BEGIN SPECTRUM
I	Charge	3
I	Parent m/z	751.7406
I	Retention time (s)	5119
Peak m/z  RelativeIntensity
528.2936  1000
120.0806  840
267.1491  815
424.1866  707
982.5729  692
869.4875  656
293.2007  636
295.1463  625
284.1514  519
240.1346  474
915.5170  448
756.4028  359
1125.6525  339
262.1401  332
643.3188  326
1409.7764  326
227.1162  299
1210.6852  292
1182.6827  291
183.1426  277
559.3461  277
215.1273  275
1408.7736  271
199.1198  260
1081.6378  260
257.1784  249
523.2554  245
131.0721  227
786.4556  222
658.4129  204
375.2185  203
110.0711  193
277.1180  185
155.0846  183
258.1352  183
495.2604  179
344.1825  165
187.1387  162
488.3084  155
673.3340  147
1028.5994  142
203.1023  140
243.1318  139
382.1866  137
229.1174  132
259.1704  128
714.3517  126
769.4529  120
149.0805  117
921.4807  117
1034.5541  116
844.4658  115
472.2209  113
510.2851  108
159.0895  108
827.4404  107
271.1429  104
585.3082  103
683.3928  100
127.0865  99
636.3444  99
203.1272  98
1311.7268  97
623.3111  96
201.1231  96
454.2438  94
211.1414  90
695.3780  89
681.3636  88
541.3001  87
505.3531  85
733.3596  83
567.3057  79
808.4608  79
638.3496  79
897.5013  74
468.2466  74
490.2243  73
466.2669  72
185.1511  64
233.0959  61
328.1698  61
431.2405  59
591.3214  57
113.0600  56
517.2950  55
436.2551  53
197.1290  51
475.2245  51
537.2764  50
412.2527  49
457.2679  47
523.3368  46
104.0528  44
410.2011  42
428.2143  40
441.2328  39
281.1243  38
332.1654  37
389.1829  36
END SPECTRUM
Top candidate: ASVMTIELPEGPIEQVALIDK
Match confidence: confident
Chemical formula: C100H169N23O33S
Theoretical neutral mass: 2252.1974 Da
Precursor error: +1.1 ppm
Explained intensity: 24%
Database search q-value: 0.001
Protein: ZP domain-containing protein (AOXY_G38735, A0AAD8CCW3)
Stretches of unproven order: A1-M4, T5-L8, E14-Q15, D20-K21
Peak assignments: y2 at 262.1401, y4 at 488.3084, y5 at 559.3461, y6 at 658.4129, y8 at 915.5170, y9 at 1028.5994, y10 at 1125.6525, y11 at 1182.6827, y12 at 1311.7268, y13 at 1408.7736, b4 at 389.1829, y7-NH3 at 769.4529, y8-H2O at 897.5013, b3-H2O at 240.1346, b5-H2O at 472.2209, b6-H2O at 585.3082, b7-H2O at 714.3517, b8-H2O at 827.4404, int VMT at 332.1654, int TIE at 344.1825, int QVAL at 412.2527, int EQVA at 428.2143, int TIEL at 457.2679, int PIEQ at 468.2466, int MTIE at 475.2245, int PIEQVA at 638.3496, imm. M at 104.0528, y13 iso1 at 1409.7764

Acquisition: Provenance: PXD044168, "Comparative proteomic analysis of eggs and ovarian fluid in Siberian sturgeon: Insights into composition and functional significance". Sampled organism(s): Acipenser baerii. Protease for the digest: trypsin. Instrument | Orbitrap Exploris 480.